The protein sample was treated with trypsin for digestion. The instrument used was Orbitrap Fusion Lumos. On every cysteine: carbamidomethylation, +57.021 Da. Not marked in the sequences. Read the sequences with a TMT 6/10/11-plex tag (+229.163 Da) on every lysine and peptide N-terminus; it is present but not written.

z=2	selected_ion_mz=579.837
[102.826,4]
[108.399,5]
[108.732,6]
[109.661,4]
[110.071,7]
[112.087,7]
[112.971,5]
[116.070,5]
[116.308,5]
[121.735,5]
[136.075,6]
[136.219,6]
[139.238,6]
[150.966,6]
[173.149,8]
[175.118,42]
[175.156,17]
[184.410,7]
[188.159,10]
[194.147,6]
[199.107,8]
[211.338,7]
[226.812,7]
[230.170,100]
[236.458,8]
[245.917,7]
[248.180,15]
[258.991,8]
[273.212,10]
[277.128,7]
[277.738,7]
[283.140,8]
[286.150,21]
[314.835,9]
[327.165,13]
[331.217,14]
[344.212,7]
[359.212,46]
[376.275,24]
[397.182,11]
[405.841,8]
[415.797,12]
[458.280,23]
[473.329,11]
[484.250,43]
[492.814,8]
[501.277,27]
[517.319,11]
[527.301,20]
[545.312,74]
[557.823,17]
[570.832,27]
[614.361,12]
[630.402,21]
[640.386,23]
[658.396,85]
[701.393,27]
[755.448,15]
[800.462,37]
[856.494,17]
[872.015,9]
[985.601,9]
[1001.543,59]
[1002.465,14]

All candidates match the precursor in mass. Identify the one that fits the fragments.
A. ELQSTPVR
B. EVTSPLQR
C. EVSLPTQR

C, which is EVSLPTQR. b and y ion matches: 3 for A, 6 for B and 11 for C.

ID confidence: 0.99
Annotated peaks: 230.170 [cleaved tag], 658.396 [b4+], 545.312 [b3+], 359.212 [b1+], 484.250 [y4-NH3+], 175.118 [y1+], 800.462 [y7+], 701.393 [y6+], 501.277 [y4+], 570.832 [prec-H2O++], 640.386 [b4-H2O+], 458.280 [b2+], 630.402 [a4+], 286.150 [y2-NH3+], 527.301 [b3-H2O+], 856.494 [b6+], 755.448 [b5+], 331.217 [a1+], 327.165 [internal PTQ], 614.361 [y5+], 517.319 [a3+], 199.107 [internal PT], 112.087 [imm R-NH3]